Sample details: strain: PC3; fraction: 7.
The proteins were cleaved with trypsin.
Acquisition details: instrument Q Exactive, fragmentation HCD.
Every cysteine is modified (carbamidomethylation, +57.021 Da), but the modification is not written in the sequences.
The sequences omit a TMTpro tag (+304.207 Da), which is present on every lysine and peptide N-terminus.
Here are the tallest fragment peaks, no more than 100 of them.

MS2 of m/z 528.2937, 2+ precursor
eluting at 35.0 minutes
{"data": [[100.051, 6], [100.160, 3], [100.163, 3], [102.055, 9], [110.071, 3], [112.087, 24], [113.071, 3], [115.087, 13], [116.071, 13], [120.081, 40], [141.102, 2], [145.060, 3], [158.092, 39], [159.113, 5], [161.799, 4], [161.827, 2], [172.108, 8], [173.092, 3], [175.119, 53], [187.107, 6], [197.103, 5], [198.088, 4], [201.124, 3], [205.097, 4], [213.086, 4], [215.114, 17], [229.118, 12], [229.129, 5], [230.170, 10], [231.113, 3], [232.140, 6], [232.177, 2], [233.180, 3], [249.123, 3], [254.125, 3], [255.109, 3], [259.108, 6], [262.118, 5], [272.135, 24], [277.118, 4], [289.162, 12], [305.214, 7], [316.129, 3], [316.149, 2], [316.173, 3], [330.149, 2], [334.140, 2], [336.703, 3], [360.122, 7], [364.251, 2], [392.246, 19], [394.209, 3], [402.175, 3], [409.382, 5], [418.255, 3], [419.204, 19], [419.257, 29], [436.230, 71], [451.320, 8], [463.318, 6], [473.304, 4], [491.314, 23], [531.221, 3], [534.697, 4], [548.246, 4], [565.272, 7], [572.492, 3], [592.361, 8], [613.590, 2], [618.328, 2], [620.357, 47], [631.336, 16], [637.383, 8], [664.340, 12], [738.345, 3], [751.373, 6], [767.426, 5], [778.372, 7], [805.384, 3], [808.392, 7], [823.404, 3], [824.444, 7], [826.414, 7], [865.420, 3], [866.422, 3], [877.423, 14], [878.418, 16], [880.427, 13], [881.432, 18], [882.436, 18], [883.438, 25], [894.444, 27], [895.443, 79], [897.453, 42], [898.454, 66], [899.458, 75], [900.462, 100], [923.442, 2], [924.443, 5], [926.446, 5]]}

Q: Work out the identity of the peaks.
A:
mz,ion
175.12,y1 +R
232.14,y2 +G
289.16,y3 +G
436.23,y4 +F
565.27,y5 +E
664.34,y6 +V
392.25,b1 +S
491.31,b2 +V
620.36,b3 +E
767.43,b4 +F
824.44,b5 +G
158.09,y1-NH3
215.11,y2-NH3
272.14,y3-NH3
419.20,y4-NH3
548.25,y5-NH3
473.30,b2-H2O
364.25,a1
463.32,a2
592.36,a3
262.12,internal FGG
316.13,internal EFG-H2O
334.14,internal EFG
102.06,imm(E)
112.09,imm(R-NH3)
120.08,imm(F)
305.21,cleaved tag

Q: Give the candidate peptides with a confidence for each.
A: SVEFGGR (confidence 99%)

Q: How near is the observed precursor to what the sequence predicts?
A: A theoretical m/z of 528.2939 puts the error at -0.3 ppm.

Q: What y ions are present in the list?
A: y1, y2, y3, y4, y5 and y6.

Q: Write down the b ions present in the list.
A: b1, b2, b3, b4 and b5.

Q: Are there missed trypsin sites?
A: No, none.